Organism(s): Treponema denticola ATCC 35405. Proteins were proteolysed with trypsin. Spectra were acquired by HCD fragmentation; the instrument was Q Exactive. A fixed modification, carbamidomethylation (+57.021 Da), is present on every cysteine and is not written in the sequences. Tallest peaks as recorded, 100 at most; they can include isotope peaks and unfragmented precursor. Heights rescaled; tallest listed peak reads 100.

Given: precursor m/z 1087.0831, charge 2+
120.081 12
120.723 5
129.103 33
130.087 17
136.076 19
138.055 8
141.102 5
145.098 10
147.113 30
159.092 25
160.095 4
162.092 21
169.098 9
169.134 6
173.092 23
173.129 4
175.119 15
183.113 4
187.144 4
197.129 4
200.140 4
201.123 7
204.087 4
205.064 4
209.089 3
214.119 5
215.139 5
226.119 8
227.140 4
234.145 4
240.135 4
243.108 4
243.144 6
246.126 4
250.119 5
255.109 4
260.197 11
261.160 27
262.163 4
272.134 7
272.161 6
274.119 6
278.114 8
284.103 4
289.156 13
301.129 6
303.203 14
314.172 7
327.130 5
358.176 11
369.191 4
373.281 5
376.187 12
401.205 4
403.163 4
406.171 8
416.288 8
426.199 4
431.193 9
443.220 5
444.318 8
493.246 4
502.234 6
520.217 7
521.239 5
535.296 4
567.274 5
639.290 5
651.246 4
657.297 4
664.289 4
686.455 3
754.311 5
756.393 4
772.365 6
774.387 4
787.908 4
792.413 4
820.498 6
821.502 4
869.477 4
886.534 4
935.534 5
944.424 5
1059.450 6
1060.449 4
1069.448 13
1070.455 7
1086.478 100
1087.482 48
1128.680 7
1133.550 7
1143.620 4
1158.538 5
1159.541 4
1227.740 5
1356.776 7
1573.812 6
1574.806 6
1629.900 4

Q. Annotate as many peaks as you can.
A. 147.113 = y1, 260.197 = y2, 373.281 = y3, 444.318 = y4, 686.455 = y6, 886.534 = y8, 1128.680 = y10, 1227.740 = y11, 1356.776 = y12, 1629.900 = y14, 173.092 = b2, 272.161 = b3, 443.220 = b5, 129.103 = y1-H2O, 130.087 = y1-NH3, 426.199 = b5-NH3, 145.098 = a2, 314.172 = internal-AEL, 403.163 = internal-CLE, 502.234 = internal-CLEV

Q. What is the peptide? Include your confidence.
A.
- TAVNGTCLEVNKAELEALIK, confident

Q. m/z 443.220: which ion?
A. At m/z 443.220: b5, corresponding to the first 5 residues (TAVNG), charge 1+.

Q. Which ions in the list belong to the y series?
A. y1, y2, y3, y4, y6, y8, y10, y11, y12 and y14.

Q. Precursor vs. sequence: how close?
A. The deviation from the calculated m/z of 1087.0803 is +2.6 ppm.